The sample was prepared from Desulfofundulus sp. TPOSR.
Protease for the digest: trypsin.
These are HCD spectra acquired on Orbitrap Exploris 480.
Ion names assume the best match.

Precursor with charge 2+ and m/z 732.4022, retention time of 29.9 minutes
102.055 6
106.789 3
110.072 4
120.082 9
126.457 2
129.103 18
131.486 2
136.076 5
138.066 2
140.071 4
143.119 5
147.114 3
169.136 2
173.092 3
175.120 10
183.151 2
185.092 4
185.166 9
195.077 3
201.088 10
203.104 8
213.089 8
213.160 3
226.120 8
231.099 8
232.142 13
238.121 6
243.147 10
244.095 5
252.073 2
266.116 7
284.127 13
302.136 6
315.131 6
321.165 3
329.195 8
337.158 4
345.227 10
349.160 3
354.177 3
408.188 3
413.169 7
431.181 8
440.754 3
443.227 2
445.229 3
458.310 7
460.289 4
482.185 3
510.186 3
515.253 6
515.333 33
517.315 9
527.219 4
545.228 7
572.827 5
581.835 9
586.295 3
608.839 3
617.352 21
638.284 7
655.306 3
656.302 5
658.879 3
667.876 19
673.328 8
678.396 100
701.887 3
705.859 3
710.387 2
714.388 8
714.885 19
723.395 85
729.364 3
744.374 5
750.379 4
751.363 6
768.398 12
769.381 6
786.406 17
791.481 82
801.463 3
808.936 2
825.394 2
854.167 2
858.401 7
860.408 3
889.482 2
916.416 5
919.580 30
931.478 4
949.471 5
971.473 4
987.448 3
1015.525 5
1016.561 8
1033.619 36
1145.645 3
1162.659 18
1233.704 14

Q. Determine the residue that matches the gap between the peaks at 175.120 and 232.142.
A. Gap: 57.022 | Match: glycine (G) | Residue mass: 57.021

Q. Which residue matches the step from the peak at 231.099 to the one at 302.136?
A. Gap of 71.037 observed, consistent with residue mass 71.037 for alanine (A).

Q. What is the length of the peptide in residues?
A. A total of 13 residues.

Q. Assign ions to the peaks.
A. y1 = 175.120 | y2 = 232.142 | y3 = 345.227 | y4 = 458.310 | y5 = 515.333 | y6 = 678.396 | y7 = 791.481 | y8 = 919.580 | y8^2+ = 460.289 | y9 = 1033.619 | y9^2+ = 517.315 | y10 = 1162.659 | y10^2+ = 581.835 | y11 = 1233.704 | y11^2+ = 617.352 | y12^2+ = 667.876 | b2 = 231.099 | b3 = 302.136 | b4 = 431.181 | b5 = 545.228 | b6^2+ = 337.158 | b7 = 786.406 | b8 = 949.471 | y10-NH3 = 1145.645 | y10-H2O^2+ = 572.827 | y11-NH3^2+ = 608.839 | y12-H2O^2+ = 658.879 | b2-H2O = 213.089 | b3-H2O = 284.127 | b4-H2O = 413.169 | b5-H2O = 527.219 | b6-H2O = 655.306 | b7-H2O = 768.398 | b7-NH3 = 769.381 | a1 = 102.055 | a2 = 203.104 | precursor-H2O^2+ = 723.395 | int TA = 173.092 | int AE = 201.088 | int NK = 243.147 | int EN = 244.095 | int AEN = 315.131 | int AENK = 443.227 | imm(Y) = 136.076

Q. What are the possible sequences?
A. ETAENKIYGLLGR
Est. probability: 99%

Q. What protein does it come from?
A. tRNA-2-methylthio-N(6)-dimethylallyladenosine synthase (miaB, A0A1M6BN26, Desulfofundulus thermosubterraneus), residues 55 to 67.

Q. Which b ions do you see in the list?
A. b2, b3, b4, b5, b6, b7 and b8.

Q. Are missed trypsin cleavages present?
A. 1 altogether: after K6.

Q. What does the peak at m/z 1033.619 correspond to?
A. The peak at m/z 1033.619 comes from y9, that is, the last 9 residues (NKIYGLLGR), charge 1+.